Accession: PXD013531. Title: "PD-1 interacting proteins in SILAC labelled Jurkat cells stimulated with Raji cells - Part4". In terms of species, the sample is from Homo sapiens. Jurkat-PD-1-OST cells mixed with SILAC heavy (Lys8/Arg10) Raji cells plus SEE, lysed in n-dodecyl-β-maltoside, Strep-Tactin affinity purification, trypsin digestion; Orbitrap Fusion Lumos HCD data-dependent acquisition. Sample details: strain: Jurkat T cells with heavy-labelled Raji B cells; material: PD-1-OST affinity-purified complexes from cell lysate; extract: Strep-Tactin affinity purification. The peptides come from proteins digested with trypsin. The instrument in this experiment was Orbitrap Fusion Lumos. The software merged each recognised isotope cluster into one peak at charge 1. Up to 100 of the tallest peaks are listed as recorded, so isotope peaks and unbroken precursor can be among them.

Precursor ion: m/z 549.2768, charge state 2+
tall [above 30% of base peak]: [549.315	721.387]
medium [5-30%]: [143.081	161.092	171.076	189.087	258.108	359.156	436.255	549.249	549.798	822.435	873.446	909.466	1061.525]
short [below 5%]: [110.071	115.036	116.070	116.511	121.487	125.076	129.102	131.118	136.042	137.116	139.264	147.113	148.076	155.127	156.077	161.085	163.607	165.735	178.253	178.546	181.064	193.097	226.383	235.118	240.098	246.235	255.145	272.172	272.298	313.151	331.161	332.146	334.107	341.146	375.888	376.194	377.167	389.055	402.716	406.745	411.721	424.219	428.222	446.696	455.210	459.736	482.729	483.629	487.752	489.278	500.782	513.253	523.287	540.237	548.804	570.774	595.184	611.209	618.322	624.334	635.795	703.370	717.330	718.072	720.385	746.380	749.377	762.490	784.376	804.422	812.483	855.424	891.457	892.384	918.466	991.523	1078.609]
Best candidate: STSTPTSPGPR(+10) - 99%
Modifications: a heavy SILAC label on R11
Theoretical neutral mass: 1096.5388 Da
Backbone bonds with an ion: 6 of 10
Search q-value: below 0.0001
Organism: Homo sapiens
Precursor neutral mass: 1096.539 Da
Ion assignments:
- 721.39: y7
- 909.47: y9
- 189.09: b2
- 359.16: b4-H2O
- 161.09: a2
- 822.44: y8
- 171.08: b2-H2O
- 258.11: b3-H2O
- 436.26: y4
- 624.33: y6
- 523.29: y5
- 891.46: y9-H2O
- 411.72: y8²⁺
- 402.72: y8-H2O²⁺
- 804.42: y8-H2O
- 377.17: b4
- 703.37: y7-H2O